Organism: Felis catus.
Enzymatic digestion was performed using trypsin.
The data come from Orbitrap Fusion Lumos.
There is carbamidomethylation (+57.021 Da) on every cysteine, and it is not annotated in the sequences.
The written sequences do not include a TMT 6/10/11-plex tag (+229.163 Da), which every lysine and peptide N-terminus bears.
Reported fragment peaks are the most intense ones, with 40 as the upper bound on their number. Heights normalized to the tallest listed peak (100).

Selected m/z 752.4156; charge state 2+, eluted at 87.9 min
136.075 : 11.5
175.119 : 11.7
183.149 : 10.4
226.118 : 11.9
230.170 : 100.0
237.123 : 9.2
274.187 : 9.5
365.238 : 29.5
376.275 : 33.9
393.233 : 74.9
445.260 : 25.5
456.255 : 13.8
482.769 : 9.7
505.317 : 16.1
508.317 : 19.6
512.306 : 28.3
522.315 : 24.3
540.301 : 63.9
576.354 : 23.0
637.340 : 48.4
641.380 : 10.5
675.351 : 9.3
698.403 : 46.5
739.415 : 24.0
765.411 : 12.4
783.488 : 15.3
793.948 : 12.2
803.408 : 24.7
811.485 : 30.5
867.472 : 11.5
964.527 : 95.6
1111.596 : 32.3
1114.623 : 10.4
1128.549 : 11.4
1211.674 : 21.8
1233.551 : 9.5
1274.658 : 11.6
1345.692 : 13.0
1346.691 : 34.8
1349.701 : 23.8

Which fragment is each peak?
376.275 y1 +K; 505.317 y2 +E; 576.354 y3 +A; 739.415 y4 +Y; 867.472 y5 +Q; 964.527 y6 +P; 482.769 y6^2+; 1111.596 y7 +F; 393.233 b1 +Y; 540.301 b2 +F; 765.411 b4 +PQ; 1128.549 b7 +YAE; 365.238 a1; 512.306 a2; 226.118 internal-PQ; 136.075 immonium Y; 230.170 whole tag

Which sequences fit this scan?
YFPQYAEK (0.99)

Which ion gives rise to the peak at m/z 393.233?
At m/z 393.233: b1, corresponding to the first residue (Y), charge 1+.

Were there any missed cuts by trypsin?
None were missed.

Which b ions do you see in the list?
b1, b2, b4 and b7.